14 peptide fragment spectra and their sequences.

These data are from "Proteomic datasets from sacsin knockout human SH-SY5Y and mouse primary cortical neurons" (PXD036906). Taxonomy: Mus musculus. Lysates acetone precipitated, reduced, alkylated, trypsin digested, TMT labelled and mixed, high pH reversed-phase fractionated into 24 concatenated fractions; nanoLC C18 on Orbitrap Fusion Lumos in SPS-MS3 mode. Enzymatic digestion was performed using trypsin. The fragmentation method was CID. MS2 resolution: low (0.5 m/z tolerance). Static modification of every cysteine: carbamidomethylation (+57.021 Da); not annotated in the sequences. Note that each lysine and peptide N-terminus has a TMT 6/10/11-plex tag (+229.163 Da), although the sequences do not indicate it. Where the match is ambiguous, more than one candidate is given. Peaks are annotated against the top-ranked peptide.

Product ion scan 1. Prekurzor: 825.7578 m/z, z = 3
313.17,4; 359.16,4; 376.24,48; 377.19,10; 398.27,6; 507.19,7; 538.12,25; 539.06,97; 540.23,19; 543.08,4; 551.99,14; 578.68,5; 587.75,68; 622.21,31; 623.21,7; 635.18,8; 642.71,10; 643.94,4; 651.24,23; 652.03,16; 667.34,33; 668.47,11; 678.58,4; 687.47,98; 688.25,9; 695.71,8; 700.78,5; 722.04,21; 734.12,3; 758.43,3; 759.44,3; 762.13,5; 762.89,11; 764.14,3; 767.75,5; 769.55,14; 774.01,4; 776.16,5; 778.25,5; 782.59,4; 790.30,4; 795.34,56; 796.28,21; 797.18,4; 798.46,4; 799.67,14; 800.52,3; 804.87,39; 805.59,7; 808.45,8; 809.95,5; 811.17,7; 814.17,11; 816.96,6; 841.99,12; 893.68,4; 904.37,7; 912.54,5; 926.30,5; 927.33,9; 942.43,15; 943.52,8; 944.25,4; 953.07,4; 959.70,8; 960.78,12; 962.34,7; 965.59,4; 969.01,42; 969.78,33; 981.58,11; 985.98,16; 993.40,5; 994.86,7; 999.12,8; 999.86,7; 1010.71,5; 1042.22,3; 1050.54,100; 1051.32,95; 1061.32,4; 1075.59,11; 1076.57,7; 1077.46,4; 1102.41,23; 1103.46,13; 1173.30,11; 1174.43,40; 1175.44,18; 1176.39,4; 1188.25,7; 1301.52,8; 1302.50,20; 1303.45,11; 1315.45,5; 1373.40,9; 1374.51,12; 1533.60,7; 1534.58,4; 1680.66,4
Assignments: y1-NH3 at 359.16; y1 at 376.24; y1 isotope at 377.19; y4^2+ at 398.27; b7^2+ at 538.12; y2 at 539.06; y2 isotope at 540.23; y6^2+ at 551.99; b8^2+ at 587.75; b3 at 622.21; b3 isotope at 623.21; b9-H2O^2+ or y8-NH3^2+ at 642.71; y8^2+ at 651.24; y3 at 667.34; y3 isotope at 668.47; b10^2+ at 687.47; y9^2+ at 700.78; y4 at 795.34; y4 isotope at 796.28; y11^2+ at 814.17; y13^2+ at 927.33; y5 at 942.43; y5 isotope at 943.52; b6-H2O at 944.25; b6 at 962.34; b14^2+ at 969.01; b15^2+ at 1050.54; b7 at 1075.59; b7 isotope at 1076.57; y6 at 1102.41; y6 isotope at 1103.46; b8 at 1174.43; b8 isotope at 1175.44; y8 at 1301.52; b9 at 1302.50; b9 isotope at 1303.45; b11 at 1533.60; b11 isotope at 1534.58; b12 at 1680.66
Assignment: NMFPENLVQACFQQYK
Certainty: confident, 99%

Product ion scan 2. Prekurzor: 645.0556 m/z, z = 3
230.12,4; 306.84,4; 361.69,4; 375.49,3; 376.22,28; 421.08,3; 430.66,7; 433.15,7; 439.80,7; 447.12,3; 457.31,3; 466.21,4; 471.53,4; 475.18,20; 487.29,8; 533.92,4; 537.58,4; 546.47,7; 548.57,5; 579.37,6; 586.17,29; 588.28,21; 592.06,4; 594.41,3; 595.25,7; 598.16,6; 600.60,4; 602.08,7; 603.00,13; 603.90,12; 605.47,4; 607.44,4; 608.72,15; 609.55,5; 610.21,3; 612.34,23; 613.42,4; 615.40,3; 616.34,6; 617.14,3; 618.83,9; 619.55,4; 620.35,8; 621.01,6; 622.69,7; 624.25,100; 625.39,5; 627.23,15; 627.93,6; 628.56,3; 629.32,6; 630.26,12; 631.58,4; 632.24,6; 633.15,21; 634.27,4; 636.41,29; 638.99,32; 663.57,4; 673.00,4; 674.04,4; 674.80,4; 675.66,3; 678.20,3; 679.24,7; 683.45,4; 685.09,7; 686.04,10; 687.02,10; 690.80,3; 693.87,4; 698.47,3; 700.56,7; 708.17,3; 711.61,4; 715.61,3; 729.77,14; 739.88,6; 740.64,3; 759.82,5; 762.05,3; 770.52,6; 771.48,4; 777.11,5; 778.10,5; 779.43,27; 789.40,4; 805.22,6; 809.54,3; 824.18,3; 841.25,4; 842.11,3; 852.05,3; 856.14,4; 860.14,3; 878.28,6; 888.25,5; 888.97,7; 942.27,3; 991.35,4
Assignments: y1 at 376.22; y2 at 475.18; b9-H2O^2+ at 588.28; y3 at 612.34; y3 isotope at 613.42; prec-H2O^3+ at 638.99; b11^2+ at 729.77; b12^2+ at 779.43
Assignment: YTALVTLTTQHVK
Certainty: confident, 99%

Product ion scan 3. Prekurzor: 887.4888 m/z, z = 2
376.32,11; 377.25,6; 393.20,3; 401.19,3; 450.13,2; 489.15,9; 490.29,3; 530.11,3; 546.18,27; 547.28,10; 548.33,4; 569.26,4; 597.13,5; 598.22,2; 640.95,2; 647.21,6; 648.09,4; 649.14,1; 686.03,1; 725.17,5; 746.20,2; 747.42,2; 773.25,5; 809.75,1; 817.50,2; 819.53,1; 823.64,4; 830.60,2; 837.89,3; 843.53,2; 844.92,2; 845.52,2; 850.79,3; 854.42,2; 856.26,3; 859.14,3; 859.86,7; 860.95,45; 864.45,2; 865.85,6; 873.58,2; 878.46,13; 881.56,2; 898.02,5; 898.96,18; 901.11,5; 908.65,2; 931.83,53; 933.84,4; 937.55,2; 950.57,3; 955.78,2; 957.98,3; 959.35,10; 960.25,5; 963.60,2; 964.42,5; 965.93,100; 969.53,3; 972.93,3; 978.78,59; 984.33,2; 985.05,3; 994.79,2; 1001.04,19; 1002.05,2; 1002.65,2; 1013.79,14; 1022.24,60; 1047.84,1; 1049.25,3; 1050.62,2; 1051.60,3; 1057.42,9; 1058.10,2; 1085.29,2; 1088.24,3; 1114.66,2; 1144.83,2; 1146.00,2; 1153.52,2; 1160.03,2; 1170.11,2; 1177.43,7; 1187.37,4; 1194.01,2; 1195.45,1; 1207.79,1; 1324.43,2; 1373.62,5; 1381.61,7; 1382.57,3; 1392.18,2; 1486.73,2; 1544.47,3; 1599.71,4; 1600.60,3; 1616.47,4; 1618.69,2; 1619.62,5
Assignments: b1 at 393.20; y3 at 401.19; y4 at 530.11; b3 at 597.13; b3 isotope at 598.22; b4 at 725.17; y7 at 773.25; prec-H2O^2+ at 878.46; b6-NH3 at 984.33; b7 at 1088.24; y10 at 1177.43; b8 at 1187.37; b10 at 1373.62; y12 at 1381.61; y12 isotope at 1382.57; b11 at 1486.73; b12 at 1599.71; b12 isotope at 1600.60
Assignment: YGFQYISVGELLR
Certainty: probable, 90%

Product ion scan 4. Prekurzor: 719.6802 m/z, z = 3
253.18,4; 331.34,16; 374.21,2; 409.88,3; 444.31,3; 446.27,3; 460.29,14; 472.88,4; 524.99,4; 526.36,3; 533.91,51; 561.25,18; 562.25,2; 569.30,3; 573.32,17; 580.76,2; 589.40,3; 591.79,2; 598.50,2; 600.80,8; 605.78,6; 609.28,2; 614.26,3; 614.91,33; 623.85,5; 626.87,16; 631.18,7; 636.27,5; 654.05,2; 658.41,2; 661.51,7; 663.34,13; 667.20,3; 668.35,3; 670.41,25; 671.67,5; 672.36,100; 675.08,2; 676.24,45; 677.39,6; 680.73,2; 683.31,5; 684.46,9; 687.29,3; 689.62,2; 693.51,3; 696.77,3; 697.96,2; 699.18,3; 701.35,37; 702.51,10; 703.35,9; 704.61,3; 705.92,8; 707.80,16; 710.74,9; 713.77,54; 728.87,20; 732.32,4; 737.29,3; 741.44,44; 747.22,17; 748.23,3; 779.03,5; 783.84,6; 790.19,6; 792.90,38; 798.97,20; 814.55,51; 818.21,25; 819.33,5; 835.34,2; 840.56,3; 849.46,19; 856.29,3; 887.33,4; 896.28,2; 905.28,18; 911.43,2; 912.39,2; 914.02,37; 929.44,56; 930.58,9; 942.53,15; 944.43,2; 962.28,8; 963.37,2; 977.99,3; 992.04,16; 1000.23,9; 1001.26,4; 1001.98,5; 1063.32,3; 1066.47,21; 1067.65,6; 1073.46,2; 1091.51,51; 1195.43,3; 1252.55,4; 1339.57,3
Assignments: y3 at 331.34; b2 at 446.27; y4 at 460.29; y9^2+ at 533.91; b3 at 561.25; b3 isotope at 562.25; y5 at 573.32; y10^2+ at 598.50; b10^2+ at 614.91; y11^2+ at 626.87; b11-H2O^2+ at 663.34; y12^2+ at 670.41; b11^2+ at 672.36; b4 at 676.24; b4 isotope at 677.39; y6-H2O at 683.31; y6-NH3 at 684.46; y6 at 701.35; y6 isotope at 702.51; y13^2+ at 705.92; prec-H2O^3+ at 713.77; b12^2+ at 728.87; y14^2+ at 741.44; b5 at 747.22; b5 isotope at 748.23; b13^2+ at 792.90; y15^2+ at 798.97; y7 at 814.55; b6 at 818.21; b6 isotope at 819.33; b14^2+ at 849.46; b7-H2O at 887.33; b7 at 905.28; b15^2+ at 914.02; y8 at 929.44; y8 isotope at 930.58; b16^2+ at 942.53; b8-H2O at 944.43; b8 at 962.28; b8 isotope at 963.37; b17^2+ at 992.04; y9 at 1066.47; y9 isotope at 1067.65; b9 at 1091.51; y10 at 1195.43; y11 at 1252.55; y12 at 1339.57
Assignment: SEDDAASGEHDIQIEGVR
Certainty: confident, 99%

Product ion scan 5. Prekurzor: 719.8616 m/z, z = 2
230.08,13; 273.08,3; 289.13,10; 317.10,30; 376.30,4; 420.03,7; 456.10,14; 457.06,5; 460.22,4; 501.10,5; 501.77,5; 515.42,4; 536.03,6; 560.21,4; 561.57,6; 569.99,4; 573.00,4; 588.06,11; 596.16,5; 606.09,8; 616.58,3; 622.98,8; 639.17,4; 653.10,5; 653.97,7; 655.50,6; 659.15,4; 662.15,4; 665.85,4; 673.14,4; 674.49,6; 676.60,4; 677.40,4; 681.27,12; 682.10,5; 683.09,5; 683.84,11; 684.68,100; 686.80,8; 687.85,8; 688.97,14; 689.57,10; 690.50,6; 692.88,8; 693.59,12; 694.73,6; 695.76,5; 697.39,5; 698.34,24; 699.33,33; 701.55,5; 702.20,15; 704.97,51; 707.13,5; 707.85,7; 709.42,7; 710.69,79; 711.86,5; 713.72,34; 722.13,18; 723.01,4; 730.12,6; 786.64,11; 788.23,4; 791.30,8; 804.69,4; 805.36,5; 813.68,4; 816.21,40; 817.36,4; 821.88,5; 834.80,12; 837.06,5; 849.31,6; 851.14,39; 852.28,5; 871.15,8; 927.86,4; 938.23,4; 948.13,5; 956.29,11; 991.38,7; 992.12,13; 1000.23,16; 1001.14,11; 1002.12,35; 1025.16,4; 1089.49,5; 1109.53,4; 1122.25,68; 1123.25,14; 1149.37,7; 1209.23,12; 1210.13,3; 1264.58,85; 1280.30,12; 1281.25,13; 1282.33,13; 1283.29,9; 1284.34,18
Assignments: a1 at 289.13; b1 at 317.10; y3-NH3 at 420.03; b3 at 501.10; a4 at 560.21; b4-H2O at 569.99; b4 at 588.06; y4-NH3 at 606.09; y4 at 622.98; prec-H2O^2+ at 710.69; y5 at 722.13; y5 isotope at 723.01; b6 at 816.21; b6 isotope at 817.36; y6 at 851.14; y6 isotope at 852.28; y7 at 938.23; b7 at 1002.12; y8 at 1025.16; y9 at 1122.25; y9 isotope at 1123.25; b8 at 1149.37; b9 at 1264.58
Assignment: SPSSEVWFDR
Certainty: confident, 99%

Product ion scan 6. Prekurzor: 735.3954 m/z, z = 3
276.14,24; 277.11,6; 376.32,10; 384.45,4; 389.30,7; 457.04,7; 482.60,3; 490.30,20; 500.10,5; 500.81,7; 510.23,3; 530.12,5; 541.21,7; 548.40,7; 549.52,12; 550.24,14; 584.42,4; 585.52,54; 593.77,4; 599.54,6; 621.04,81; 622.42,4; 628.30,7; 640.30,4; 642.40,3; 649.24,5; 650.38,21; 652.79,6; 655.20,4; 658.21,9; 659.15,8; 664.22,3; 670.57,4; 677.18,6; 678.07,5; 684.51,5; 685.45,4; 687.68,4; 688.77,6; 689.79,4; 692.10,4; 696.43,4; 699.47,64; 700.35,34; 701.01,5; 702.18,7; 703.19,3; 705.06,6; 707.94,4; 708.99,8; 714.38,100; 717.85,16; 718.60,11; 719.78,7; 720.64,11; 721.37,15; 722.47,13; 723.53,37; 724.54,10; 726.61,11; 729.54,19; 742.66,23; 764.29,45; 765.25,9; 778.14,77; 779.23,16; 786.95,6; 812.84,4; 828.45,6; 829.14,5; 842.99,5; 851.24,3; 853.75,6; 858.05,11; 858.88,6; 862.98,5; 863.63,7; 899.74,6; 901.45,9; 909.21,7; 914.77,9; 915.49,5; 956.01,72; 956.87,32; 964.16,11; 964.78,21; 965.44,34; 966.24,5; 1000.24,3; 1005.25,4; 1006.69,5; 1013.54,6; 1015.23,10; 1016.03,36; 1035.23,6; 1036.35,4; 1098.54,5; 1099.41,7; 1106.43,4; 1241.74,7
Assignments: y2 at 276.14; y3 at 389.30; y4 at 490.30; b9^2+ at 550.24; b10^2+ at 585.52; b11^2+ at 621.04; y5 at 650.38; b12^2+ at 714.38; y6 at 721.37; prec-H2O^3+ at 729.54; b13^2+ at 742.66; b14^2+ at 778.14; b15^2+ at 858.05; b17-H2O^2+ at 956.01; b17^2+ at 965.44
Assignment: TNGSSPLLVAAWGACTLTR
Certainty: probable, 90%

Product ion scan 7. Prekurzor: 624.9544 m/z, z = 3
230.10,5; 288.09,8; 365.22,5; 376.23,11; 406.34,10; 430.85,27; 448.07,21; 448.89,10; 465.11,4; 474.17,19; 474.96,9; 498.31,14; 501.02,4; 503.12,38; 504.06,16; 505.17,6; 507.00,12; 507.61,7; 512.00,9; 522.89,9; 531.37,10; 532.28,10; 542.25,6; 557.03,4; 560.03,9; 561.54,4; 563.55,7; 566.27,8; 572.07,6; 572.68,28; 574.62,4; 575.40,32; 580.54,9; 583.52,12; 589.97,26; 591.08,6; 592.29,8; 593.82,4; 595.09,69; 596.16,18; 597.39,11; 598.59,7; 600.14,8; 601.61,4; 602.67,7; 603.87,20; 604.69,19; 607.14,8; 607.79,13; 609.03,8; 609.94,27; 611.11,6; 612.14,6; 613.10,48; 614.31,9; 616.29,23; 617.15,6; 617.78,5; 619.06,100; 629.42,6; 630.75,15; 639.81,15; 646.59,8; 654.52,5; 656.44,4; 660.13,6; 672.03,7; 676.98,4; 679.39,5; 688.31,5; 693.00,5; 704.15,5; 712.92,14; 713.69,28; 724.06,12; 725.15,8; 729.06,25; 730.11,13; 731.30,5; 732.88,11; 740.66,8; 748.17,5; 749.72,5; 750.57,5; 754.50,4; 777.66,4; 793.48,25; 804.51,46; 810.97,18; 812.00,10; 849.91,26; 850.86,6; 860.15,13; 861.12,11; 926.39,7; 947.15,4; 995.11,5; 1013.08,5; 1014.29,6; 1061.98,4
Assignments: y2 at 288.09; y6^2+ at 406.34; y3 at 448.07; b6^2+ at 474.17; b2 at 503.12; b2 isotope at 504.06; y8^2+ at 507.00; b8-H2O^2+ at 566.27; y9^2+ at 572.68; b8^2+ at 575.40; y4 at 595.09; y4 isotope at 596.16; b3 at 600.14; prec-H2O^3+ at 619.06; b9-H2O^2+ at 630.75; b9^2+ at 639.81; b10^2+ at 713.69; y5 at 724.06; b11^2+ at 793.48; b12^2+ at 849.91; b5 at 860.15
Assignment: CIPEMSDSEFCIR
Certainty: confident, 99%

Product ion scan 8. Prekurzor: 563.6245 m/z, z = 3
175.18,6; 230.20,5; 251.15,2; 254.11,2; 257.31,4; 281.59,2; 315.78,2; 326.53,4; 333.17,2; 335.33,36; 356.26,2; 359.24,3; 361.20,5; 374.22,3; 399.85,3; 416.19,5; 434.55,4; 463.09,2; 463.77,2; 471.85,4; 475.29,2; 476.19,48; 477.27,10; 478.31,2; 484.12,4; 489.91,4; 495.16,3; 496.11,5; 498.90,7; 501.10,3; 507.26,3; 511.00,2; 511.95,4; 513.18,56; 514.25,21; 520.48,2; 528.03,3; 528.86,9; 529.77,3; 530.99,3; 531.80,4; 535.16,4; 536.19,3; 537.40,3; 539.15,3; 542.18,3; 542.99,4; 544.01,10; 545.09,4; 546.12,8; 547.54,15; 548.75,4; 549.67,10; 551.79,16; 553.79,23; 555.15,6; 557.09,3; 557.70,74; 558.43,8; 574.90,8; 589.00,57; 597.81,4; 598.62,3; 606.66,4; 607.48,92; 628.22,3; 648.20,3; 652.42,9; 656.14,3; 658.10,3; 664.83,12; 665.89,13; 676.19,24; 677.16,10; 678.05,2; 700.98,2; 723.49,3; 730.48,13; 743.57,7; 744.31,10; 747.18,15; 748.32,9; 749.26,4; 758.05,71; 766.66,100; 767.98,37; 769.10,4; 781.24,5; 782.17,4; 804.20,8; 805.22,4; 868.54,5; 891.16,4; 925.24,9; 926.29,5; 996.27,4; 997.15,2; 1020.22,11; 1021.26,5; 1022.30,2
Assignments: a1 at 333.17; y6^2+ at 335.33; b1 at 361.20; y4 at 416.19; b2 at 476.19; b2 isotope at 477.27; y5 at 513.18; y5 isotope at 514.25; a3 at 535.16; prec-H2O^3+ at 557.70; b9^2+ at 589.00; y12^2+ at 607.48; y13^2+ at 664.83; b11^2+ at 665.89; b4 at 676.19; b4 isotope at 677.16; b5 at 747.18; b5 isotope at 748.32; b13^2+ at 758.05; b6 at 804.20; b6 isotope at 805.22; b7 at 891.16; y9-NH3 at 925.24; y9-NH3 isotope at 926.29; b8 at 1020.22; b8 isotope at 1021.26
Assignment: MDSIAGSERPGPSR
Certainty: confident, 99%

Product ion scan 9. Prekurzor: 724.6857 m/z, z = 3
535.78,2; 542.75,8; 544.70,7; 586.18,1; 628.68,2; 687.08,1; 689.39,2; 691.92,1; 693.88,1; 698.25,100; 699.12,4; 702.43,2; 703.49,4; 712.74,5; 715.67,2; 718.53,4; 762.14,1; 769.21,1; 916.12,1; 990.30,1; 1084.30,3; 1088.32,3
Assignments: b8-H2O^2+ at 535.78; y9^2+ at 542.75; b8^2+ at 544.70; prec-H2O^3+ at 718.53; y9 at 1084.30; b8 at 1088.32
Assignment: VLDTNDNSPAFDQSTYR
Certainty: probable, 90%

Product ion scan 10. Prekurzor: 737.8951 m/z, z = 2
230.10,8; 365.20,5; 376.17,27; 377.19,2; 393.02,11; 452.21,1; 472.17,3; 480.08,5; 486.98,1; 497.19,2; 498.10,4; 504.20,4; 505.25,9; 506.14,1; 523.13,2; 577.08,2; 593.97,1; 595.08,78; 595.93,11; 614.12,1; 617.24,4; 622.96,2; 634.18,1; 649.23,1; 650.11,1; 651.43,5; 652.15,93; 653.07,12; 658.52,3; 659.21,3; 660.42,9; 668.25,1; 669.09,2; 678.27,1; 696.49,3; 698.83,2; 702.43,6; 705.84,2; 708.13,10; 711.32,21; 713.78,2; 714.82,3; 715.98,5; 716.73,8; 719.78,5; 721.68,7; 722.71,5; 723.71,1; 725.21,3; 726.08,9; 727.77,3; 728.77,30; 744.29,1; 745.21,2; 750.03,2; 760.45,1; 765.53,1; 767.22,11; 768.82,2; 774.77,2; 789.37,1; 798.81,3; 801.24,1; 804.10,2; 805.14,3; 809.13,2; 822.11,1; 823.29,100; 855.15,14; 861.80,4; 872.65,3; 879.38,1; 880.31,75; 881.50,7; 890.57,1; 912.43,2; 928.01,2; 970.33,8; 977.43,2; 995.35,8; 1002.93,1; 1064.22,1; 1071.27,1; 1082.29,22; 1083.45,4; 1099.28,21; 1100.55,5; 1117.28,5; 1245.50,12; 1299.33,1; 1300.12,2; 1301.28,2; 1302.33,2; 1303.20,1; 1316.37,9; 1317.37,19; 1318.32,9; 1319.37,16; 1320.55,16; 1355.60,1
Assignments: a1 at 365.20; y1 at 376.17; y1 isotope at 377.19; b1 at 393.02; b2 at 480.08; y6^2+ at 498.10; y2 at 505.25; y2 isotope at 506.14; b3 at 595.08; b3 isotope at 595.93; y3 at 652.15; y3 isotope at 653.07; b4 at 708.13; prec-H2O^2+ at 728.77; y4 at 767.22; b5-H2O at 805.14; b5 at 823.29; y5 at 880.31; y5 isotope at 881.50; b6 at 970.33; y6-H2O at 977.43; y6 at 995.35; y7 at 1082.29; y7 isotope at 1083.45; b7 at 1099.28
Assignment: YSDLDFEK
Certainty: confident, 99%

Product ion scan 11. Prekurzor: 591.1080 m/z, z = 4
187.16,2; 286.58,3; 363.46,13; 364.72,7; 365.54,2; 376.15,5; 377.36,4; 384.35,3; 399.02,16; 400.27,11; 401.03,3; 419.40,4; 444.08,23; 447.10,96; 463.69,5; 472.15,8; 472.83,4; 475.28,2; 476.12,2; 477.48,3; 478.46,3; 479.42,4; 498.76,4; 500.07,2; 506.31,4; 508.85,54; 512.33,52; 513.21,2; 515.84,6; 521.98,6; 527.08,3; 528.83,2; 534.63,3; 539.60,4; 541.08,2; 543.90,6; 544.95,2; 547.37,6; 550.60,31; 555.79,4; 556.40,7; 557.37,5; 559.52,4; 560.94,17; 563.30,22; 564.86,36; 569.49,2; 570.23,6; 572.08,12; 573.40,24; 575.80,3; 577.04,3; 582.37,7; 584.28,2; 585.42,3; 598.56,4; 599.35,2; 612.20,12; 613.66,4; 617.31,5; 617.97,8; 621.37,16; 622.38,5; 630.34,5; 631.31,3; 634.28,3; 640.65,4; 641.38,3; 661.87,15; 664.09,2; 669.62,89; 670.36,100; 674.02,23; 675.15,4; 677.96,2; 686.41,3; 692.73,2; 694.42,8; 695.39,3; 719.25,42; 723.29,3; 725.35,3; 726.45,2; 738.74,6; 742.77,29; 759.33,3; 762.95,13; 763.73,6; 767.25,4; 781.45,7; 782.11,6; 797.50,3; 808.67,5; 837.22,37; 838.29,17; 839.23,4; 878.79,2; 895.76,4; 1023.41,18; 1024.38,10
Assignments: y1 at 376.15; y10^3+ at 447.10; y11^3+ at 508.85; b6^2+ at 512.33; b3 or b7^2+ at 560.94; y12^3+ at 563.30; y8^2+ at 564.86; y3 at 572.08; y9-H2O^2+ at 612.20; y9^2+ at 621.37; y10^2+ at 670.36; b4 or b9^2+ at 674.02; y11^2+ at 762.95; b5 at 837.22; b5 isotope at 838.29; b6 at 1023.41; b6 isotope at 1024.38
Assignment: IAFLYWPLLESARPVK
Certainty: confident, 99%

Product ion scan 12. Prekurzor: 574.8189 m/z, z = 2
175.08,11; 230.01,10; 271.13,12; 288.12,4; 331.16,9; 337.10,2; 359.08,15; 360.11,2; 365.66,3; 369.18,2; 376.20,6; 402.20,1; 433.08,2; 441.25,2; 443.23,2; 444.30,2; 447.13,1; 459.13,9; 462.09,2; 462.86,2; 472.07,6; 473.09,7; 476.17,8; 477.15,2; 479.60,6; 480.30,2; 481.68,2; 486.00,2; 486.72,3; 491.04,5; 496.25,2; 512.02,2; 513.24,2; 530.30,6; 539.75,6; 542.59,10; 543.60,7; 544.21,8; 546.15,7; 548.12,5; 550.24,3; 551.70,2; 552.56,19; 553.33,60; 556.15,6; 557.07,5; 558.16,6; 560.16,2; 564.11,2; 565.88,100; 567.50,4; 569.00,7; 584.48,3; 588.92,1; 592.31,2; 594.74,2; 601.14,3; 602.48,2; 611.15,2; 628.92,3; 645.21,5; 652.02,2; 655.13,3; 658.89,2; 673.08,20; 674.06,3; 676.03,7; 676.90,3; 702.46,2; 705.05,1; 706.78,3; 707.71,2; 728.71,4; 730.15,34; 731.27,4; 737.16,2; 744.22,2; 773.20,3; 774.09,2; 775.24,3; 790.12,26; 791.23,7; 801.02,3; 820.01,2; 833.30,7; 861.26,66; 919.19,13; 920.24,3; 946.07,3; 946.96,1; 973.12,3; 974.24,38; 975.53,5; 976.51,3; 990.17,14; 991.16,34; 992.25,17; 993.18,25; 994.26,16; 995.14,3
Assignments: y1 at 175.08; y2-NH3 at 271.13; a1 at 331.16; b1 at 359.08; b1 isotope at 360.11; y4-NH3 at 459.13; b2 at 473.09; y4 at 476.17; y4 isotope at 477.15; a3 at 546.15; b3-H2O at 556.15; y5-NH3 at 558.16; prec-H2O^2+ at 565.88; b4-H2O at 655.13; b4 at 673.08; b4 isotope at 674.06; b5 at 730.15; b5 isotope at 731.27; y7-NH3 at 773.20; y7 at 790.12; y7 isotope at 791.23; b6 at 861.26; b7 at 974.24
Assignment: ENTVGMLR
Certainty: probable, 95%

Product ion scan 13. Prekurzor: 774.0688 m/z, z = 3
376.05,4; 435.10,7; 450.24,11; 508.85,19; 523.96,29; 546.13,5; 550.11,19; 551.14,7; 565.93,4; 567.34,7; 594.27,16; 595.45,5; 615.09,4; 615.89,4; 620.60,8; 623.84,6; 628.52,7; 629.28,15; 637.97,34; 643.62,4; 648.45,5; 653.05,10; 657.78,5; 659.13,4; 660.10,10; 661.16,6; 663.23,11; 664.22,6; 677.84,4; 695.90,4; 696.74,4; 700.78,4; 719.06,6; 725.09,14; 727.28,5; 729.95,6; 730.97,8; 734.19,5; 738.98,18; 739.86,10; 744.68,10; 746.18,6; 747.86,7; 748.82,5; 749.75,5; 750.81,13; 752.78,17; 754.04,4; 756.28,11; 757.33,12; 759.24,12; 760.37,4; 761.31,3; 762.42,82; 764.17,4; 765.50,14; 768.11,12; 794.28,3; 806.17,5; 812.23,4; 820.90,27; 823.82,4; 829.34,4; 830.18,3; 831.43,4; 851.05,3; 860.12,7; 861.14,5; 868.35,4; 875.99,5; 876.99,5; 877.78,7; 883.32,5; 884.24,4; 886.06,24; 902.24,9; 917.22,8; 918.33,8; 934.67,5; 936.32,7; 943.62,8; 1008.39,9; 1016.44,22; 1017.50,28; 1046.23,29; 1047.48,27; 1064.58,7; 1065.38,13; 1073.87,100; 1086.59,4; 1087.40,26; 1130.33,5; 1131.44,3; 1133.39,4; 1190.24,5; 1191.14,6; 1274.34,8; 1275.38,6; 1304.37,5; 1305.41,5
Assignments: y3 at 435.10; b8^2+ at 508.85; y9^2+ at 523.96; b3 at 546.13; y4 at 550.11; y4 isotope at 551.14; y10^2+ at 567.34; b10^2+ at 594.27; b11^2+ at 637.97; y12^2+ at 653.05; b4 at 660.10; y5 at 663.23; y5 isotope at 664.22; y6 at 734.19; b13^2+ at 750.81; b5-NH3 at 756.28; y15-H2O^2+ at 765.50; prec-H2O^3+ at 768.11; b16^2+ at 886.06; b7 at 917.22; b8 at 1016.44; y9 at 1046.23; b19^2+ at 1073.87; b9 at 1130.33; b9 isotope at 1131.44; y10 at 1133.39; b11 at 1274.34; b11 isotope at 1275.38
Assignment: NMANLSGVNGSPQSALDFIR
Certainty: confident, 99%

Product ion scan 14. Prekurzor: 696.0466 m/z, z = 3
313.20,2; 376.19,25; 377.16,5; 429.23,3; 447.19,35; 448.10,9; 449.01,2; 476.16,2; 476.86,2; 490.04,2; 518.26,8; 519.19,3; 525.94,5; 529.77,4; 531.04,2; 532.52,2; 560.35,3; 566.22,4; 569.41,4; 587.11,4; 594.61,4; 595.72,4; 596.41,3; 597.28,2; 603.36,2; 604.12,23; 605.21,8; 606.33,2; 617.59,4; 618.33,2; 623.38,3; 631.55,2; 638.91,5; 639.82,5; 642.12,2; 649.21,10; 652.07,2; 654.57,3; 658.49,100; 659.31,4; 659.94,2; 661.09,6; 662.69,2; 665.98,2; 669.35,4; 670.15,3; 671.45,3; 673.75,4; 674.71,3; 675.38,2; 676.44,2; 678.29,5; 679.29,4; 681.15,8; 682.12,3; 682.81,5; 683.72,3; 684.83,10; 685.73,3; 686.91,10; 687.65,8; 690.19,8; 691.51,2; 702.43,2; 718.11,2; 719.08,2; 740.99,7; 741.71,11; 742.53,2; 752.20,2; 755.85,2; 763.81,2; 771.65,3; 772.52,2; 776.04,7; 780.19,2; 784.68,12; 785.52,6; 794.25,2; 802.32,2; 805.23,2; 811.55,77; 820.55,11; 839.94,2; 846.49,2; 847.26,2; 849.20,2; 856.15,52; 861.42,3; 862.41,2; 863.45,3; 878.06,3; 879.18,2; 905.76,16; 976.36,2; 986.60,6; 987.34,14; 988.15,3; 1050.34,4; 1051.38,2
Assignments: y1 at 376.19; y1 isotope at 377.16; y2 at 447.19; y2 isotope at 448.10; y3 at 518.26; y3 isotope at 519.19; y10^2+ at 604.12; b11^2+ at 684.83; b14-H2O^2+ at 811.55; b14^2+ at 820.55; b15^2+ at 856.15; b8 at 1050.34; b8 isotope at 1051.38
Assignment: LSASYEAVSACLSAAK
Certainty: confident, 99%